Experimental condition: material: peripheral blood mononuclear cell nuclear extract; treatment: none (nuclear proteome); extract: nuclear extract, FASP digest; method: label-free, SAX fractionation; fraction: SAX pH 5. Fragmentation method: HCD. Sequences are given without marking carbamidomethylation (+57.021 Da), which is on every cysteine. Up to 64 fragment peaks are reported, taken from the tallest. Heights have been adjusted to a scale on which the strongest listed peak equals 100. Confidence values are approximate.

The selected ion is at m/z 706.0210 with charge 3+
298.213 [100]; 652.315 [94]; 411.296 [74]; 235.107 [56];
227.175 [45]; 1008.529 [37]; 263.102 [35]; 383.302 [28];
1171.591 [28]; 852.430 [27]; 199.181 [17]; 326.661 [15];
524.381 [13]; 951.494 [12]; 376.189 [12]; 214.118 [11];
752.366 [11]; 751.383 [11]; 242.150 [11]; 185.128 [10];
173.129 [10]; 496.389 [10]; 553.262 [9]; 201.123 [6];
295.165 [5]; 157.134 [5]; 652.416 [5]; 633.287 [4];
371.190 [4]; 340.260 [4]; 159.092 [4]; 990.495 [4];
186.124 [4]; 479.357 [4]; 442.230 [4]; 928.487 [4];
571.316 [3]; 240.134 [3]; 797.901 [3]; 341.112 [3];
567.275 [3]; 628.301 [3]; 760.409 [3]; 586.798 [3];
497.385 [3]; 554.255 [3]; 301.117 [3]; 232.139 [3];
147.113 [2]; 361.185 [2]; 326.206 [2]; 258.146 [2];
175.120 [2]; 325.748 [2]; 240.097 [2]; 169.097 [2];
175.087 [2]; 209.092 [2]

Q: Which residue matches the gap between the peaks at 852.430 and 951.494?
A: The difference is 99.064, which corresponds to valine (V), residue mass 99.068.

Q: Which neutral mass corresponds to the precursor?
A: It is 2115.041 Da, since (m/z − 1.00728) × 3 gives that value.

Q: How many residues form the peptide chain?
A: 19 residues long.

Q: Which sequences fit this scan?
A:
1) DFLQEVNVYGVTVPGHEGR - near certain

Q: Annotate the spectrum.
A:
  173.129 int VT-CO
  175.120 y1
  186.124 int VN-CO
  201.123 int VT
  214.118 int VN
  232.139 y2
  235.107 a2
  240.134 int GVT-H2O
  242.150 int LQ
  258.146 int GVT
  263.102 b2
  326.661 y6 2+
  361.185 y3
  371.190 int LQE
  376.189 b3
  442.230 int EVNV
  633.287 b5
  652.315 y6
  751.383 y7
  797.901 y15-H2O 2+
  852.430 y8
  951.494 y9
  990.495 y10-H2O
  1008.529 y10
  1171.591 y11

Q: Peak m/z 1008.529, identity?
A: Assignment for m/z 1008.529: y10, i.e. the last 10 residues (GVTVPGHEGR), charge 1+.

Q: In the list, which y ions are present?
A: y1, y2, y3, y6, y7, y8, y9, y10 and y11.

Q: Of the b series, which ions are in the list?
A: b2, b3 and b5.

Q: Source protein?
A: Long-chain fatty acid transport protein 3 (SLC27A3, Q5K4L6), residues 568 to 586.